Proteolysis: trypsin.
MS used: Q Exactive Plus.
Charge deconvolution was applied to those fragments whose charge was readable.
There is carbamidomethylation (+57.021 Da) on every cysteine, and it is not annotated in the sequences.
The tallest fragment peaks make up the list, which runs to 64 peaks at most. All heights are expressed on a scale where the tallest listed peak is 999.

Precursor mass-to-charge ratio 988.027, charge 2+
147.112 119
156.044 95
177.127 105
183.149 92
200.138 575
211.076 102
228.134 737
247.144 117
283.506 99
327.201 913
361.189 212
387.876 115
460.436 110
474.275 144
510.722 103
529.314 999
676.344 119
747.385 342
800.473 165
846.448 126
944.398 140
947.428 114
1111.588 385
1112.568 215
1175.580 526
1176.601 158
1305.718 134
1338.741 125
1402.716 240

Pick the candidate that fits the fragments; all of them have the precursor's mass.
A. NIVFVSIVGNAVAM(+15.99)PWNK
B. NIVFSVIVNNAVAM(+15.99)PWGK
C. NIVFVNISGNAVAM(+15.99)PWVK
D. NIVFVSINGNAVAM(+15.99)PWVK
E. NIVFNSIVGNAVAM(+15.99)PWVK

NIVFVNISGNAVAM(+15.99)PWVK, labeled C. The number of matched b and y ions is 5 for A, 4 for B, 11 for C, 9 for D and 8 for E.

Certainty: 99%
Fragment assignments:
147.112: y_1 +K
529.314: y_4 +PWV
676.344: y_5 +M(+15.99)
747.385: y_6 +A
846.448: y_7 +V
1175.580: y_11
1402.716: y_13 +NI
228.134: b_2 +NI
327.201: b_3 +V
474.275: b_4 +F
800.473: b_7 +VNI
1111.588: b_11-H2O
1112.568: b_11-NH3
200.138: a_2
247.144: int(VF)
361.189: int(FVN)